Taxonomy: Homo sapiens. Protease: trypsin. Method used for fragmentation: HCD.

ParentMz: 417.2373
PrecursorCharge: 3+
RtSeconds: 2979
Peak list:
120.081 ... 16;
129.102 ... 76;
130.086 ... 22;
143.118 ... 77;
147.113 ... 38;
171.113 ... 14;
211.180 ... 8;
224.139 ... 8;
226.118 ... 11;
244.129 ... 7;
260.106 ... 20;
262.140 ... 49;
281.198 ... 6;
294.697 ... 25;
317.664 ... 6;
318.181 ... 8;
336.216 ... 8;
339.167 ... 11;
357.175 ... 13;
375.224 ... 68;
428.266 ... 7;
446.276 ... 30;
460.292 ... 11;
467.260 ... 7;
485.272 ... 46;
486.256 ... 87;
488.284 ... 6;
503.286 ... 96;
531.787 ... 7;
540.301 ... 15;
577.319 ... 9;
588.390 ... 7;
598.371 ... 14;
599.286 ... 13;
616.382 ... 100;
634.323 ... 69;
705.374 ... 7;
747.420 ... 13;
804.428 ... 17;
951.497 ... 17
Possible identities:
1. GLKFGLMQLDK | very strong
Modified residues: none
Calculated mass: 1248.6900 Da
Backbone bonds with an ion: 8 of 10
Protein match: Lysozyme g-like protein 2 (LYG2, Q86SG7)
Precursor neutral mass: 1248.690 Da
Residues the ladder does not order: G1-L2, G5-L6
Interpreted peaks: y1 147.113 | y2 262.140 | y3 375.224 | y4 503.286 | y5 634.323 | y5(2+) 317.664 | y7 804.428 | y8 951.497 | y9(2+) 540.301 | b2 171.113 | b4 446.276 | b6 616.382 | b7 747.420 | y1-18 129.102 | y1-17 130.086 | y2-18 244.129 | y4-18 485.272 | y4-17 486.256 | y9-17(2+) 531.787 | b3-18 281.198 | b4-18 428.266 | b6-18 598.371 | a2 143.118 | a6 588.390 | internal MQ 260.106 | internal FGL 318.181 | internal QLD 357.175 | immonium F 120.081